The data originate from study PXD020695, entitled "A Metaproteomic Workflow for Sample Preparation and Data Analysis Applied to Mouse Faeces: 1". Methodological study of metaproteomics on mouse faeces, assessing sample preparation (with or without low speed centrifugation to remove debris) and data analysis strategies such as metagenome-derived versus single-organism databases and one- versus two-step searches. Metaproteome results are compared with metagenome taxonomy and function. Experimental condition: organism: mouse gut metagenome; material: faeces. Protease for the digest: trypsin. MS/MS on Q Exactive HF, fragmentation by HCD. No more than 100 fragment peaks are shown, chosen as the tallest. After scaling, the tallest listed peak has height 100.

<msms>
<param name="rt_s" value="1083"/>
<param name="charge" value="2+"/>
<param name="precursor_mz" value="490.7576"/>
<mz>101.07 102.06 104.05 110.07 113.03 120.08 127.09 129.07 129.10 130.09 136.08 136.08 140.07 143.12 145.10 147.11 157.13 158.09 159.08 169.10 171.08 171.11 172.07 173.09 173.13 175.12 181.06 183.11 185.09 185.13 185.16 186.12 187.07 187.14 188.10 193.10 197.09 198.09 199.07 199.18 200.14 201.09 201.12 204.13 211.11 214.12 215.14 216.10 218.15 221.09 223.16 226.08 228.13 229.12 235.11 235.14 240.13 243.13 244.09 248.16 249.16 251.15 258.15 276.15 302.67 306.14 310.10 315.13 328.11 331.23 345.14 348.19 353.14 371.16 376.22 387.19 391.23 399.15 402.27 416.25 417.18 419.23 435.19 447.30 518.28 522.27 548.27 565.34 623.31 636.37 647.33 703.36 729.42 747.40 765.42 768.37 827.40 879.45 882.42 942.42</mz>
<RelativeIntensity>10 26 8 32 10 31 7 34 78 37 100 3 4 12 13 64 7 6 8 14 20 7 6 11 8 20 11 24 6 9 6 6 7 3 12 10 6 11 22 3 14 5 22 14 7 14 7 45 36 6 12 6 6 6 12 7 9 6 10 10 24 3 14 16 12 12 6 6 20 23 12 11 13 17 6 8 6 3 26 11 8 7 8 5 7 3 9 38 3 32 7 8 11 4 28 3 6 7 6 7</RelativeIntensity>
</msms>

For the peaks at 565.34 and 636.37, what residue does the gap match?
Gap of 71.03 observed, consistent with residue mass 71.04 for alanine (A).

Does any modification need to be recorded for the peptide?
None to report.

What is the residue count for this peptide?
It has 9 residues.

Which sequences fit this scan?
TNEAYALAK 99%

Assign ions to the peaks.
102.06: imm. E
129.10: y1-H2O
130.09: y1-NH3
136.08: imm. Y
147.11: y1
188.10: a2
198.09: b2-H2O
199.07: b2-NH3
200.14: y2-H2O
201.12: y2-NH3
216.10: b2
218.15: y2
306.14: int AYA
315.13: int NEA
328.11: b3-NH3
331.23: y3
345.14: b3
348.19: int YAL
399.15: b4-NH3
402.27: y4
419.23: int AYAL
435.19: int EAYA
565.34: y5
636.37: y6
747.40: y7-H2O
765.42: y7
879.45: y8

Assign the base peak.
m/z 136.08 is assigned as imm. Y, that is, the immonium ion of tyrosine.